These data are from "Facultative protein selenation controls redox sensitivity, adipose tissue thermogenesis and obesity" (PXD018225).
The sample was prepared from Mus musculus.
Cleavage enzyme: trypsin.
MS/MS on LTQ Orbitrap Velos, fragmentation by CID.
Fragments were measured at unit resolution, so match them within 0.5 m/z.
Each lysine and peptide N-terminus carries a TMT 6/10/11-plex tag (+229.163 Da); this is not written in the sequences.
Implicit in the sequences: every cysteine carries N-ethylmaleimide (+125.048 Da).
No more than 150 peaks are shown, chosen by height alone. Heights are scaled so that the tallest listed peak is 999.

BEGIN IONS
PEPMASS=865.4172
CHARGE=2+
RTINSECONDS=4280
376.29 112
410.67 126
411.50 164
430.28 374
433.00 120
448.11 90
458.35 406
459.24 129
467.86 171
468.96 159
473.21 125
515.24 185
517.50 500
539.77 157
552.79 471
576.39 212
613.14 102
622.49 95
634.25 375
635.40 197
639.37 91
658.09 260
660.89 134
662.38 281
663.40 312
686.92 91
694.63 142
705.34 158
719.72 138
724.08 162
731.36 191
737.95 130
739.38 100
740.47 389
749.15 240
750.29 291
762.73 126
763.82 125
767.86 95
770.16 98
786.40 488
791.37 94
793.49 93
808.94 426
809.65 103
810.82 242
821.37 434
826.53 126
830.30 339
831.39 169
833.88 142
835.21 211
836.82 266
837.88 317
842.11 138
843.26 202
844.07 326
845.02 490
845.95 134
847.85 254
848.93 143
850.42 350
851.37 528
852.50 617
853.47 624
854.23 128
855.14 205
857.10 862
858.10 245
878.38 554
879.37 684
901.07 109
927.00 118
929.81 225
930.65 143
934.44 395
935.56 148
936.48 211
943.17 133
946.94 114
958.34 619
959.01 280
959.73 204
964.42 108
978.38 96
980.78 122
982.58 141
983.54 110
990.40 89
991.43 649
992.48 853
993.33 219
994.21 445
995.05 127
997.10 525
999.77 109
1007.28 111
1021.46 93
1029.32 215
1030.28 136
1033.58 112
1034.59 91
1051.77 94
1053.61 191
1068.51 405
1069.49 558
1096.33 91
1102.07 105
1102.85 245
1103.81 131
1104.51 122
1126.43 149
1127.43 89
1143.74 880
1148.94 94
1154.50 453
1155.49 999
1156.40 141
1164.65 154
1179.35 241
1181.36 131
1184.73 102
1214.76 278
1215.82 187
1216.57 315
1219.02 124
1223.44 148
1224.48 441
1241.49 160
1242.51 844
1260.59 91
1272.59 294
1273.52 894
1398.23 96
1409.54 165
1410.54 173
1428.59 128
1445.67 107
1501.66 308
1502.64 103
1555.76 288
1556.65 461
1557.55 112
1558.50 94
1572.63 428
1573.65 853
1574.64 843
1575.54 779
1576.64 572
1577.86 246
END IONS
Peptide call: CGFSELYSWQR
Confidence: 99%
Modified residues: only the fixed ones; Mass error: +3.8 ppm; Explained intensity: 16%; Cleavages seen: 9 of 10; Order not shown by the fragments: W9-Q10
What each peak is:
| m/z | ion |
|---|---|
| 430.28 | a1 |
| 458.35 | b1 |
| 459.24 | b1 isotope |
| 515.24 | b2 |
| 576.39 | y4 |
| 634.25 | a3 |
| 662.38 | b3 |
| 731.36 | b4-18 |
| 739.38 | y5 |
| 749.15 | b4 |
| 852.50 | y6 |
| 878.38 | b5 |
| 991.43 | b6 |
| 1068.51 | y8 |
| 1154.50 | b7 |
| 1223.44 | b8-18 |
| 1241.49 | b8 |
| 1272.59 | y10 |
| 1409.54 | b9-18 |
| 1410.54 | b9-18 isotope |
| 1555.76 | b10 |